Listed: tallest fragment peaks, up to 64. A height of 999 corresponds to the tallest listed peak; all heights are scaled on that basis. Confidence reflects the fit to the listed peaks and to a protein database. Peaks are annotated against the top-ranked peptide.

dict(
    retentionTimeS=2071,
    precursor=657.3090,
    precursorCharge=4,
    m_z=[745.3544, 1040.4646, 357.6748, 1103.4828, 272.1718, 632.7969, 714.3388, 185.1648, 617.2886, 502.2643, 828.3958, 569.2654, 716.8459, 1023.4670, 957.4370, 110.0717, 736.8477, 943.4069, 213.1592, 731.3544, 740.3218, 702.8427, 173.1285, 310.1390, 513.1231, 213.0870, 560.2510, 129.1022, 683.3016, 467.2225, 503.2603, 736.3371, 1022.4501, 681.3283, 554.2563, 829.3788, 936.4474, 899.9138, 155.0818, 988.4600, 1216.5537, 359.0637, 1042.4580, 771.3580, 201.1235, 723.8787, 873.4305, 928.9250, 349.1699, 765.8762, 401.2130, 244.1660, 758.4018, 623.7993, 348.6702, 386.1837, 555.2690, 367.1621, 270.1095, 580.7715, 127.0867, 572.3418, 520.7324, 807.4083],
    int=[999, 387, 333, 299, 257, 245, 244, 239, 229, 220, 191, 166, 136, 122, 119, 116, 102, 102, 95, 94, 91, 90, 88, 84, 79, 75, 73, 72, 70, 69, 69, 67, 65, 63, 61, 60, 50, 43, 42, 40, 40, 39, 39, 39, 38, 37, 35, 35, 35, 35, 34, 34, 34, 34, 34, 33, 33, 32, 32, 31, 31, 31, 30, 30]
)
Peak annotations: 272.1718 (y2); 401.2130 (y3); 502.2643 (y4); 617.2886 (y5); 714.3388 (y6); 357.6748 (y6 2+); 771.3580 (y7); 386.1837 (y7 2+); 828.3958 (y8); 943.4069 (y9); 1040.4646 (y10); 520.7324 (y10 2+); 569.2654 (y11 2+); 201.1235 (b2); 467.2225 (b4); 554.2563 (b5); 683.3016 (b6); 740.3218 (b7); 936.4474 (b9); 632.7969 (b12 2+); 681.3283 (b13 2+); 716.8459 (b14 2+); 745.3544 (b15 2+); 899.9138 (b18 2+); 348.6702 (y6-H2O 2+); 1022.4501 (y10-H2O); 560.2510 (y11-H2O 2+); 623.7993 (b12-H2O 2+); 736.3371 (b15-H2O 2+); 736.8477 (b15-NH3 2+); 173.1285 (a2); 127.0867 (int GP-CO); 155.0818 (int GP); 213.0870 (int DP); 270.1095 (int PDG); 310.1390 (int PPD); 367.1621 (int GPPD); 110.0717 (H immonium)
Ranking:
1) SLEHSEGPVGRDPAGPPDGGPDTEPR [99%]
Calculated monoisotopic mass: 2625.2055 Da
Precursor error: +0.5 ppm
Bond coverage: 19 of 25
Taxon: Homo sapiens
Measured neutral mass: 2625.207 Da

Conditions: The origin of the sample is Homo sapiens. Conditions of this sample: method: Q Exactive, LC-MS/MS. The sample was digested using trypsin. The fragmentation method was HCD.